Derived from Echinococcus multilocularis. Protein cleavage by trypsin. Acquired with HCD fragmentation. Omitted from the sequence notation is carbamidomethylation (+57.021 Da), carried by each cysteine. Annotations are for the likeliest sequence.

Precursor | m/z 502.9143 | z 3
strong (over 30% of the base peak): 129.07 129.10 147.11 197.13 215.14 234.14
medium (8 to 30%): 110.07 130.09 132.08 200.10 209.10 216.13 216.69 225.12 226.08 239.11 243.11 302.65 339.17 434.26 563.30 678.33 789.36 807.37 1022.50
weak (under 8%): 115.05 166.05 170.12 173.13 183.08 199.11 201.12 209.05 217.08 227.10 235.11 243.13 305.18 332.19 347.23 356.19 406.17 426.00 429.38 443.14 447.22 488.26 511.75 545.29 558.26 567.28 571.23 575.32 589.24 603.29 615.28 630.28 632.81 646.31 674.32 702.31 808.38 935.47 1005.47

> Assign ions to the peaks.
147.11 → y1+
234.14 → y2+
347.23 → y3+
434.26 → y4+
563.30 → y5+
678.33 → y6+
807.37 → y7+
935.47 → y8+
1022.50 → y9+
511.75 → y9++
632.81 → y11++
243.13 → b2+
129.10 → y1-H2O+
130.09 → y1-NH3+
216.13 → y2-H2O+
789.36 → y7-H2O+
1005.47 → y9-NH3+
567.28 → y10-NH3++
225.12 → b2-H2O+
339.17 → b3-H2O+
215.14 → a2+
173.13 → SI-CO internal
201.12 → SI internal
217.08 → ES internal
243.11 → NQ internal
356.19 → INQ internal

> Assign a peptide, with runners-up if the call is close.
1. EINQSKEDESISK, probability 99%